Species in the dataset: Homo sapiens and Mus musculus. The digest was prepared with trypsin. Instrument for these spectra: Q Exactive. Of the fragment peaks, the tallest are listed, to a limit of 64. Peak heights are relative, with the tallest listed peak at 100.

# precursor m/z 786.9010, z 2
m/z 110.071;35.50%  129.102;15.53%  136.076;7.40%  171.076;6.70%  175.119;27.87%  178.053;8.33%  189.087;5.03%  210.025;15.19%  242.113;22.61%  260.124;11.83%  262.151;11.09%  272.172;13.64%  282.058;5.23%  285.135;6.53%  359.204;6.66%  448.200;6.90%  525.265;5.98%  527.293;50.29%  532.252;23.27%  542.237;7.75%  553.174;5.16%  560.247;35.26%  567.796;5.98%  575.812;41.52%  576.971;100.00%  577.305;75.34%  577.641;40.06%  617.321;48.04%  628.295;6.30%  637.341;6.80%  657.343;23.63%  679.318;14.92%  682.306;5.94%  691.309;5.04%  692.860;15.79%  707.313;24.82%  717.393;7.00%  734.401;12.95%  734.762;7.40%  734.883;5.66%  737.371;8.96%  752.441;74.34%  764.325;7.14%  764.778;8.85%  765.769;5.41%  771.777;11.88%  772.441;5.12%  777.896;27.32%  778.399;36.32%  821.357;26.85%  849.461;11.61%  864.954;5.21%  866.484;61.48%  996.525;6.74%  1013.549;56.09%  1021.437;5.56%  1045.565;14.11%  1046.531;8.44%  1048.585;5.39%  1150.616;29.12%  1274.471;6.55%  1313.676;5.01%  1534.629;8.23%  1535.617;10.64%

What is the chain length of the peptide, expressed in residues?
Residues: 14.

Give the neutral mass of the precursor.
Using (m/z − 1.00728) × 2, the mass is 1571.787 Da.

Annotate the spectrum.
y1 175.119
y2 272.172
y3 359.204
y5 527.293
y7 752.441
y8 866.484
y9 1013.549
y10 1150.616
y10++ 575.812
y11 1313.676
y11++ 657.343
y12++ 692.860
b2 189.087
b3 260.124
b5 560.247
b6 707.313
b7 821.357
y8-NH3 849.461
y9-NH3 996.525
b2-H2O 171.076
b3-H2O 242.113
b5-H2O 542.237
a5 532.252
a6 679.318
prec-H2O++ 777.896
internal HF 285.135
internal YHF 448.200
imm H 110.071
imm Y 136.076
prec-H2O++ iso1 778.399

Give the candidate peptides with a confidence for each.
STAYHFNPKPASPR
Probability correct: 99%

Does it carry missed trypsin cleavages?
None were missed.